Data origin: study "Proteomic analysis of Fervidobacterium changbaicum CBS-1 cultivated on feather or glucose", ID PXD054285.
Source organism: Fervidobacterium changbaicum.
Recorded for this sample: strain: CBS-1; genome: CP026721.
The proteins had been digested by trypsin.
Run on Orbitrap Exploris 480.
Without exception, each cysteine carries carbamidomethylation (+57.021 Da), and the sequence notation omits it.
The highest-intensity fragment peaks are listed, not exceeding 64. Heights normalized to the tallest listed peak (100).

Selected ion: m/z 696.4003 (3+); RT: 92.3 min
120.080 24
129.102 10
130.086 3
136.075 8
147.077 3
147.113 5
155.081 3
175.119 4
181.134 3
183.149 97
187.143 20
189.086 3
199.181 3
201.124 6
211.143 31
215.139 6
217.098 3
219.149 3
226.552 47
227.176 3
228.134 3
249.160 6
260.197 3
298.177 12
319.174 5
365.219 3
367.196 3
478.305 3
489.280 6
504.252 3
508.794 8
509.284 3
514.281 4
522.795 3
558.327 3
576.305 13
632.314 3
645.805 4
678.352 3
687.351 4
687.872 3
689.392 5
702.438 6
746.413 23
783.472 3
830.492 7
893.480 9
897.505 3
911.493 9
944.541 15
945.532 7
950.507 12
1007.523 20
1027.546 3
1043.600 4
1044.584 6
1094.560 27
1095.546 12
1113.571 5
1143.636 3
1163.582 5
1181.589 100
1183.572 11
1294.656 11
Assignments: F immonium = 120.080, y1-18 = 129.102, y1-17 = 130.086, y1 = 147.113, y3(2+) = 187.143, y2 = 260.197, b9-17(2+) = 514.281, b9(2+) = 522.795, y6 = 702.438, b7 = 783.472, y7 = 830.492, b8 = 897.505, y8 = 944.541, b9-17 = 1027.546, y9 = 1043.600, b9 = 1044.584, b10 = 1143.636
Call: KGNKELLNFVNQTLDILK [99%]
Modified residues: none; Theoretical neutral mass: 2086.1786 Da; Share of listed intensity explained: 18%; Backbone bonds with an ion: 9 of 17; Protein: Basic amino acid ABC transporter substrate-binding protein (CBS1_03555, A0ABX5QR36); Residues the ladder does not order: K1-L7, T13-D15